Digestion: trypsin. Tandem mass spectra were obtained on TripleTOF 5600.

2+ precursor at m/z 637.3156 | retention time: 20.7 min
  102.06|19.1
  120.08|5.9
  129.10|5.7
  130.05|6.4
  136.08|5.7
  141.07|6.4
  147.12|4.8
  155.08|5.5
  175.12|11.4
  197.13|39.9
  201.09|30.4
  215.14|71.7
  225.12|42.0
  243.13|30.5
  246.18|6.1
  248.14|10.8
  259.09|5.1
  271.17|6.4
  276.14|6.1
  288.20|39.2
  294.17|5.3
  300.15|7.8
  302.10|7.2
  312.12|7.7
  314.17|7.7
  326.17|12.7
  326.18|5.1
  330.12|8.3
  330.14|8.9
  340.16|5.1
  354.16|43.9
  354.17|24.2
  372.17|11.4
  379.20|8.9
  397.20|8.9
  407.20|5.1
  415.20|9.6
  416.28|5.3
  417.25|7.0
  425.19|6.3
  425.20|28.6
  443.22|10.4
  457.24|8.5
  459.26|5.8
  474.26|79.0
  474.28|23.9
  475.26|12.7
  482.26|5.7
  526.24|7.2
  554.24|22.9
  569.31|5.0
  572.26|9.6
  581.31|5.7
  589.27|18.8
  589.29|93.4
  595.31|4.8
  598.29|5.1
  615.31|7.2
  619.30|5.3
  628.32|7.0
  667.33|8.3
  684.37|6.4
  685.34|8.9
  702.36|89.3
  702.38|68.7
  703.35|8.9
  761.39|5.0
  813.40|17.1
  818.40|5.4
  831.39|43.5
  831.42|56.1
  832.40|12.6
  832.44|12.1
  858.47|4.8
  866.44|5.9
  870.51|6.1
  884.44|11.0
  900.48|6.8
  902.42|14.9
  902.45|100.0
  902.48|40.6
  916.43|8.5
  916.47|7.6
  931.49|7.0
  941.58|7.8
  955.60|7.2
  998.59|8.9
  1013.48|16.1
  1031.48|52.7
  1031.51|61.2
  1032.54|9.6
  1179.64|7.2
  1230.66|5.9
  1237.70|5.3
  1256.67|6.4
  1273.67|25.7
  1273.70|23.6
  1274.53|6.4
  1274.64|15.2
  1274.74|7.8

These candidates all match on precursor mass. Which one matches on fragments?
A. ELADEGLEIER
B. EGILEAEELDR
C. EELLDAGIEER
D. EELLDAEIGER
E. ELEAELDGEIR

E; ELEAELDGEIR. b and y ions matched to peaks: 5 for A, 2 for B, 4 for C, 5 for D and 14 for E.

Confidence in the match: very high
Annotation: y1 +R (175.12) | y2 +I (288.20) | y3 +E (417.25) | y4 +G (474.26) | y5 +D (589.29) | y6 +L (702.38) | y7 +E (831.42) | y8 +A (902.45) | y9 +E (1031.51) | b2 +EL (243.13) | b3 +E (372.17) | b4 +A (443.22) | b5 +E (572.26) | b6 +L (685.34) | y2-NH3 (271.17) | y4-NH3 (457.24) | y6-H2O (684.37) | y7-H2O (813.40) | y8-H2O (884.44) | y9-H2O (1013.48) | b2-H2O (225.12) | b3-H2O (354.16) | b4-H2O (425.20) | b5-H2O (554.24) | b6-H2O (667.33) | a1 (102.06) | a2 (215.14) | prec-H2O 2+ (628.32) | internal EA (201.09) | internal GEI (300.15) | internal DGE (302.10) | internal LEA (314.17)